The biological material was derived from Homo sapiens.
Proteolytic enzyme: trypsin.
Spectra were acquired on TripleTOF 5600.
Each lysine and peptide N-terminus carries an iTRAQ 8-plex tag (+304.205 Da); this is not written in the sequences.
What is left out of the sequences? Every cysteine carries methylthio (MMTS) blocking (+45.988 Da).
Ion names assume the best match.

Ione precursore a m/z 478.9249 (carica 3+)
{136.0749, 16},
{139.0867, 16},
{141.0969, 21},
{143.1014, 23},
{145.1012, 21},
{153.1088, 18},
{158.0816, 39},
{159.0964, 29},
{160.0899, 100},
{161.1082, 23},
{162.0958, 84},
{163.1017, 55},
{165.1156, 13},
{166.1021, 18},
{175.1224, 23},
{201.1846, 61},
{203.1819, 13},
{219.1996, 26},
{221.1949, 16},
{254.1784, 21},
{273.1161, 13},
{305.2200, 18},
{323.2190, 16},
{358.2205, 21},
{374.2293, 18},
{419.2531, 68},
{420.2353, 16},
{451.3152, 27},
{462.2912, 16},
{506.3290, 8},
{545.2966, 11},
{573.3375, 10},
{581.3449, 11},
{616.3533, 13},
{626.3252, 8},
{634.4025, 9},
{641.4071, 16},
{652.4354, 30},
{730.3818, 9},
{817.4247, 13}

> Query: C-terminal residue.
Residue: arginine (R).

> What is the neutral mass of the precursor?
Multiplying (m/z − 1.00728) by 3 gives a neutral mass of 1433.753 Da.

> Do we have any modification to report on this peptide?
No, none to report.

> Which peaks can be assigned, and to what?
{"175.1224": "y1", "545.2966": "y4", "616.3533": "y5", "730.3818": "y6", "817.4247": "y7", "419.2531": "b1", "462.2912": "a2"}

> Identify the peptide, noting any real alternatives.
{"NAQSNALQER": "99%"}

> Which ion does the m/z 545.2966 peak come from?
m/z 545.2966 is y4: the last 4 residues (LQER), charge 1+.

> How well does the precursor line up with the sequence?
From the calculated m/z, 478.9249, an error of -0.1 ppm follows.

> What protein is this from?
Cation-independent mannose-6-phosphate receptor (IGF2R, P11717), residues 2437 to 2446.

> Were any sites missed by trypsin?
Missed sites: 0.